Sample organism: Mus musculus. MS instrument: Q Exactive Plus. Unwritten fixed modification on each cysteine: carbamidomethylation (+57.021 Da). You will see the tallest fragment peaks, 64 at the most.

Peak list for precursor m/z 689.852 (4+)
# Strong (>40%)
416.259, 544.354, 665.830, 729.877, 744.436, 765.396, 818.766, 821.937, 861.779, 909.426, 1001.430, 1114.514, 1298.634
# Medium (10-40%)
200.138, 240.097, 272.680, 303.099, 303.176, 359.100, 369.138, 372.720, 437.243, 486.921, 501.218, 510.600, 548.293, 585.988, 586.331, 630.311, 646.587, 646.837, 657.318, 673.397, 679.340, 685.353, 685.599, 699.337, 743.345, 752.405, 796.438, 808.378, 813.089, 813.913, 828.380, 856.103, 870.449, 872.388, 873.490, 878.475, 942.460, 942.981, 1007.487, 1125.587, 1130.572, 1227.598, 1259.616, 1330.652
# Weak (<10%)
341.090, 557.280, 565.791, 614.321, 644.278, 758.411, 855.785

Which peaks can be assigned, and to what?
int(AK): 200.138
y4²⁺: 272.680
b2: 303.099
y2: 303.176
y6²⁺: 372.720
y3: 416.259
y7²⁺: 437.243
y12³⁺: 486.921
b8²⁺: 501.218
y13³⁺: 510.600
y4: 544.354
y14³⁺: 548.293
y9-NH3²⁺: 557.280
y9²⁺: 565.791
y15³⁺: 585.988
y15³⁺ 13C: 586.331
y21⁴⁺: 614.321
y10²⁺: 630.311
b5: 644.278
y22⁴⁺: 646.587
y22⁴⁺ 13C: 646.837
y11-NH3²⁺: 657.318
y11²⁺: 665.830
y5: 673.397
prec-H2O⁴⁺: 685.353
prec-NH3⁴⁺: 685.599
y12²⁺: 729.877
b6: 743.345
y6: 744.436
y13²⁺: 765.396
b14²⁺: 813.913
y14²⁺: 821.937
y22³⁺: 861.779
b7: 872.388
y15²⁺: 878.475
b16²⁺: 942.460
b8: 1001.430
b9: 1114.514
y9: 1130.572
b10: 1227.598
y10: 1259.616
b11: 1298.634
y11: 1330.652

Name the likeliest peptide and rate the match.
[+42.0106]-MEGQRVEELLAKAEQEEAEKLQR, probability 99%